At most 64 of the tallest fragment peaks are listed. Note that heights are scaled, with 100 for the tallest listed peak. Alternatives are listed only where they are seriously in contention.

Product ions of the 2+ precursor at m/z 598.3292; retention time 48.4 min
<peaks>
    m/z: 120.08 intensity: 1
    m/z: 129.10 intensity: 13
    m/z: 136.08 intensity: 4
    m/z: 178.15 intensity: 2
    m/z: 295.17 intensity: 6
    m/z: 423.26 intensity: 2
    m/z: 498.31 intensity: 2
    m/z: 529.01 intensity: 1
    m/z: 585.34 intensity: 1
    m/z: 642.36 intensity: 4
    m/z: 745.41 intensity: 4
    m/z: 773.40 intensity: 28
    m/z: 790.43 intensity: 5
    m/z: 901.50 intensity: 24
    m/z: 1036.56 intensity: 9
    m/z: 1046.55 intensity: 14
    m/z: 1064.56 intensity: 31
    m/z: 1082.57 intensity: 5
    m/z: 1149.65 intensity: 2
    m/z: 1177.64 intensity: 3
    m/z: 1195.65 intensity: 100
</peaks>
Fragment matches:
m/z 295.17: y2 +YI
m/z 423.26: y3 +K
m/z 498.31: b4
m/z 585.34: b5 +S
m/z 642.36: b6 +G
m/z 773.40: b7 +M
m/z 901.50: b8 +K
m/z 1064.56: b9 +Y
m/z 1046.55: b9-H2O
m/z 745.41: a7
m/z 1036.56: a9
m/z 1195.65: precursor
m/z 136.08: imm Y
Match: REIVSGMKYI
Chance of being right: 0.99
Modifications: none
Calculated monoisotopic mass: 1194.6431 Da
Precursor error: +0.6 ppm
Share of listed intensity explained: 88%
Bonds covered: 6 of 9
Protein: Rho GDP-dissociation inhibitor 1 (ARHGDIA, P52565)
Taxon: Homo sapiens
Precursor neutral mass: 1194.644 Da

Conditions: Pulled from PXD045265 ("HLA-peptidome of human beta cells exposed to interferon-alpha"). Sampled organism(s): Homo sapiens. The sample: strain: ECN90 beta-cell line; material: pancreatic beta cells; treatment: interferon-alpha; fraction: even HPLC fractions pool. There was no protease digestion in this experiment. Data acquired on Q Exactive HF.